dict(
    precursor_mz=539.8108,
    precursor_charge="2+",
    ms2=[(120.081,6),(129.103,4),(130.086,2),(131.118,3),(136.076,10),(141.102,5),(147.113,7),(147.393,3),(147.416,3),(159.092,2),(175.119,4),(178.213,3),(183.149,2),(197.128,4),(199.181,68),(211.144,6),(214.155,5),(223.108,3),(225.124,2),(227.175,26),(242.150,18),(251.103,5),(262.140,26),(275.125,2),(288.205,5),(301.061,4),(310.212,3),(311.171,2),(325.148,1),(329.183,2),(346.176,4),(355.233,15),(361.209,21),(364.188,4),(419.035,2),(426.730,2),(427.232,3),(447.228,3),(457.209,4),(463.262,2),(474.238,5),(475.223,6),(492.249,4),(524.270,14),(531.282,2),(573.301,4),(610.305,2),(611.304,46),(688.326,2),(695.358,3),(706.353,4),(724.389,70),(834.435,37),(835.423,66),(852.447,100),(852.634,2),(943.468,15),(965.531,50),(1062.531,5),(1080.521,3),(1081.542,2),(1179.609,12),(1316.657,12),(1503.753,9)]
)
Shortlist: {"ILQLSYVDK": "very strong"}
Molecular formula: C50H83N11O15
Precursor error: +0.0 ppm
Matched intensity: 79%
Cleavages seen: 8 of 8
Order not fixed by the main ion series: none
Explained peaks: [(852.447, "y7"), (724.389, "y6"), (199.181, "a2"), (835.423, "y7-NH3"), (965.531, "y8"), (611.304, "y5"), (834.435, "y7-H2O"), (227.175, "b2"), (262.140, "y2"), (361.209, "y3"), (242.150, "int(LQ)"), (355.233, "b3"), (524.270, "y4"), (136.076, "imm Y"), (147.113, "y1"), (251.103, "int(SY)"), (214.155, "int(LQ-CO)"), (346.176, "int(LSY-H2O)"), (364.188, "int(LSY)"), (492.249, "int(QLSY)"), (129.103, "y1-H2O"), (223.108, "int(SY-CO)"), (130.086, "y1-NH3"), (311.171, "int(QLS-H2O)"), (329.183, "int(QLS)"), (426.730, "y7++")]

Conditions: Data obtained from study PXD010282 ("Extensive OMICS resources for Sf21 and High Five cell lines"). Species in the dataset: Spodoptera frugiperda and Trichoplusia ni. Sample details: strain: High Five; material: cells; extract: tryptic peptides, high pH reversed-phase prefractionated; method: MaxQuant Andromeda peak list, HCD FTMS. The proteins had been digested by trypsin. The peak lists were processed by MaxQuant, which moves fragments of known charge to their 1+ m/z.